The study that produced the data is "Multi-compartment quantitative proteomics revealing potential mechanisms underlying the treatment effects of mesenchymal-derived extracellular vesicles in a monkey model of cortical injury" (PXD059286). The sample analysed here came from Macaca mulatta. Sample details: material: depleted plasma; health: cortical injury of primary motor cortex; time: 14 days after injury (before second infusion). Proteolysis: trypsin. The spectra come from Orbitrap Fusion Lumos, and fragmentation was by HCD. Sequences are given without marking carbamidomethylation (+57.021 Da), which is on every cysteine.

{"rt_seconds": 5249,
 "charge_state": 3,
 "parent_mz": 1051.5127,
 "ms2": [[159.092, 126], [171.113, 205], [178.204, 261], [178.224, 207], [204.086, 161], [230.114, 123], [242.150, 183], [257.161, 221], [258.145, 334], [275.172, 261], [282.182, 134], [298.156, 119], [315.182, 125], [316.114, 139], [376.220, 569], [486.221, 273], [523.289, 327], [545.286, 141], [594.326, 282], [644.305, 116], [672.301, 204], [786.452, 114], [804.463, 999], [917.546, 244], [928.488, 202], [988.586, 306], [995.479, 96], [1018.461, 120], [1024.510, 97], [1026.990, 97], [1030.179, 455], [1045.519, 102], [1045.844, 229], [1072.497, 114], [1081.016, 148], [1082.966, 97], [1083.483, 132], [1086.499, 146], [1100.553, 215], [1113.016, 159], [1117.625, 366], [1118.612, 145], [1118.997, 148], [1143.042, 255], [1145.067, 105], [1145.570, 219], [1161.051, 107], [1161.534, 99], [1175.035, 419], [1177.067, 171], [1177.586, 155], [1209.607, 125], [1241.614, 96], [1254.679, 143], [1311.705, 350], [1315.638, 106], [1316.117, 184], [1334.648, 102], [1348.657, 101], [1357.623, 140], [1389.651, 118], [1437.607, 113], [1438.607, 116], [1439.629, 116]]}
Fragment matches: y2 +QK = 275.17; y3 +T = 376.22; y4 +F = 523.29; y5 +A = 594.33; y7 +PL = 804.46; y8 +L = 917.55; y9 +A = 988.59; y10 +E = 1117.63; y11 +H = 1254.68; y12 +G = 1311.71; y18^2+ = 1026.99; y20^2+ +GD = 1113.02; y21^2+ +K = 1177.07; b2 +VA = 171.11; b3 +A = 242.15; b5 +ED = 486.22; b6 +W = 672.30; b8 +KK = 928.49; b10 +GD = 1100.55; b12 +TF = 1348.66; b18^2+ = 1018.46; b19^2+ +E = 1082.97; b21^2+ +AL = 1175.04; b24^2+ +PLA = 1315.64; y2-H2O = 257.16; y2-NH3 = 258.15; y7-H2O = 786.45; y21-CH4SO^2+ = 1145.07; a6 = 644.31; p-CH4SO^3+ = 1030.18; p-H2O^3+ = 1045.52; p-NH3^3+ = 1045.84; TQ internal = 230.11; ALP internal = 282.18; WK internal = 315.18; AED internal = 316.11; W immonium = 159.09; y21-CH4SO^2+ 13C = 1145.57
Possible identities:
1) VAAEDWKKGDTFSCM[+15.9949]VGHEALPLAFTQK	99%
Modifications: oxidation on M15
Elemental formula: C140H214N36O43S2
Monoisotopic mass: 3151.5107 Da
Intensity explained: 71%
Cleavages seen: 18 of 27
Measured neutral mass: 3151.516 Da